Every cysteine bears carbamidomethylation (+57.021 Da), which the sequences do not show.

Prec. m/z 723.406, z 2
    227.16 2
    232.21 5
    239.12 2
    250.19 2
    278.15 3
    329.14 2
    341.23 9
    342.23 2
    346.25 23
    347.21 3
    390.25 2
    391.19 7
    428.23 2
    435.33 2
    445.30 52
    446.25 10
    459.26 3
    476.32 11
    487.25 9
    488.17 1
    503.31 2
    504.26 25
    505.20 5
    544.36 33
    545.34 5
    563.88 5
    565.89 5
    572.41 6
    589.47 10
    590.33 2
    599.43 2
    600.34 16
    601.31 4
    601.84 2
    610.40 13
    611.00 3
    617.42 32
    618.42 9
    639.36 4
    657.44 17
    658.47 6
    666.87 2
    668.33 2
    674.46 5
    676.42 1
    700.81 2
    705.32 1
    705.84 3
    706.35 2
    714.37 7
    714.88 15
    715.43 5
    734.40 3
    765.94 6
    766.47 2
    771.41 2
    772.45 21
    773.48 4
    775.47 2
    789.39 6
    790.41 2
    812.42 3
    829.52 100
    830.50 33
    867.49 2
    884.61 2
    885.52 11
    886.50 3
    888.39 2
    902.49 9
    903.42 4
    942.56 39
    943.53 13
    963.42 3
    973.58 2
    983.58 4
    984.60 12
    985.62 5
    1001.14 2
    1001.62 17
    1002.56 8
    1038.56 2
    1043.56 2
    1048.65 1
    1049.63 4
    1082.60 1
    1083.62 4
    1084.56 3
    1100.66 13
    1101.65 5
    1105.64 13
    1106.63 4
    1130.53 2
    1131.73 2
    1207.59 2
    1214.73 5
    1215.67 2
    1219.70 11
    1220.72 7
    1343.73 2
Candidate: LLNYLGDLVVNGR
ID confidence: confident
Intensity explained: 83%; Cleavages seen: 10 of 12; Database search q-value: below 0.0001; Protein's organism: Prymnesium parvum; Observed mass: 1444.797 Da; Stretches of unproven order: G12-R13
Explained peaks:
m/z 829.52: y_8
m/z 445.30: y_4
m/z 942.56: y_9
m/z 544.36: y_5
m/z 830.50: y_8 M+1
m/z 617.42: b_5
m/z 504.26: b_4
m/z 346.25: y_3
m/z 772.45: y_7
m/z 1001.62: b_9
m/z 657.44: y_6
m/z 600.34: b_5-NH3
m/z 1100.66: b_10
m/z 1105.64: y_10
m/z 943.53: y_9 M+1
m/z 610.40: y_11^2
m/z 984.60: b_9-NH3
m/z 476.32: a_4
m/z 885.52: b_8-NH3
m/z 1219.70: y_11
m/z 589.47: a_5
m/z 446.25: y_4 M+1
m/z 341.23: b_3
m/z 487.25: b_4-NH3
m/z 618.42: b_5 M+1
m/z 902.49: b_8
m/z 1002.56: b_9 M+1
m/z 1220.72: y_11 M+1
m/z 658.47: y_6 M+1
m/z 789.39: b_7
m/z 674.46: b_6
m/z 1101.65: b_10 M+1
m/z 545.34: y_5 M+1
m/z 985.62: b_9-NH3 M+1
m/z 1214.73: b_11
m/z 505.20: b_4 M+1
m/z 232.21: y_2
m/z 1083.62: b_10-NH3
m/z 903.42: b_8 M+1
m/z 601.31: b_5-NH3 M+1
m/z 1106.63: y_10 M+1
m/z 773.48: y_7 M+1
m/z 983.58: b_9-H2O
m/z 1084.56: b_10-NH3 M+1
m/z 886.50: b_8-NH3 M+1
m/z 812.42: y_8-NH3
m/z 771.41: b_7-H2O
m/z 227.16: b_2
m/z 1215.67: b_11 M+1
m/z 790.41: b_7 M+1
m/z 488.17: b_4-NH3 M+1

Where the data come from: The sample was taken from Prymnesium parvum. The protein sample was treated with trypsin for digestion. MS instrument: Orbitrap Fusion | fragmentation: CID. Expect fragment mass errors of up to 0.5 m/z.